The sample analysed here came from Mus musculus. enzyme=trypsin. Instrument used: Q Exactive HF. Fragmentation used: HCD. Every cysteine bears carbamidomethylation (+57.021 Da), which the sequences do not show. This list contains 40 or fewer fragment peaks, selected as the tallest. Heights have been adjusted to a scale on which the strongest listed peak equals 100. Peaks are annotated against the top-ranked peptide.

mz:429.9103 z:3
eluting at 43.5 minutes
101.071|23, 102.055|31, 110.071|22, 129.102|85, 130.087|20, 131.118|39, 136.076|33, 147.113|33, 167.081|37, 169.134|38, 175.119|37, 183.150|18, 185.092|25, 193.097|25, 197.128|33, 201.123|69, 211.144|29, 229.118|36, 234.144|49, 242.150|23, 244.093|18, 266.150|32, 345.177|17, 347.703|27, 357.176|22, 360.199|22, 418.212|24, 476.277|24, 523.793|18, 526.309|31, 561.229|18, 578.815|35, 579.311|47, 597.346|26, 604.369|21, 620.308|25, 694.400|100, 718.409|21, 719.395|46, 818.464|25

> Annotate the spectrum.
147.113 → y1
234.144 → y2
476.277 → y4
604.369 → y5
719.395 → y6
360.199 → y6++
818.464 → y7
523.793 → y9++
242.150 → b2
357.176 → b3
129.102 → y1-H2O
130.087 → y1-NH3
345.177 → y3-H2O
578.815 → y10-H2O++
579.311 → y10-NH3++
101.071 → Q immonium

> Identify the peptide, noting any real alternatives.
LQDLVDKLQ(deam)SK 0.98

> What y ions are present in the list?
y1, y2, y4, y5, y6, y7 and y9.

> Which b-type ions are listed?
b2 and b3.